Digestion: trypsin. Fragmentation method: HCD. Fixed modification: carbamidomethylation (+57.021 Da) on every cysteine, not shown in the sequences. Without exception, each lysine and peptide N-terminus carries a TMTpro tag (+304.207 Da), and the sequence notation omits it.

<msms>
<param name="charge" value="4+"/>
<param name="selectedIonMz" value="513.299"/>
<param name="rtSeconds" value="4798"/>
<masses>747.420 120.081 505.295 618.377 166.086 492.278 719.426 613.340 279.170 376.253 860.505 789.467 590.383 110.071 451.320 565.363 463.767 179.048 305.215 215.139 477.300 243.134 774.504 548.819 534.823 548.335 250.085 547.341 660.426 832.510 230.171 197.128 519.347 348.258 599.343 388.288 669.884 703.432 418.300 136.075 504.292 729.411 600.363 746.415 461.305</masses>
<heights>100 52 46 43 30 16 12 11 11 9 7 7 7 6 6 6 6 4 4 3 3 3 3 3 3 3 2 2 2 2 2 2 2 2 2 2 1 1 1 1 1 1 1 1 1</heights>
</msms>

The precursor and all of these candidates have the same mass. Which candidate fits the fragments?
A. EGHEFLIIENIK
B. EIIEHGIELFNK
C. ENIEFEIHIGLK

EIIEHGIELFNK (B). Counting the matched b and y ions gives 1 for A, 10 for B and 1 for C.

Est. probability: 90%
Peak assignments:
m/z 110.071: Imm-H
m/z 120.081: Imm-F
m/z 305.215: whole tag
m/z 451.320: y1
m/z 463.767: b5^2+
m/z 492.278: b6^2+
m/z 519.347: a2
m/z 547.341: b2
m/z 548.335: y2-NH3
m/z 548.819: b7^2+
m/z 565.363: y2
m/z 613.340: b8^2+
m/z 660.426: b3
m/z 669.884: b9^2+
m/z 789.467: b4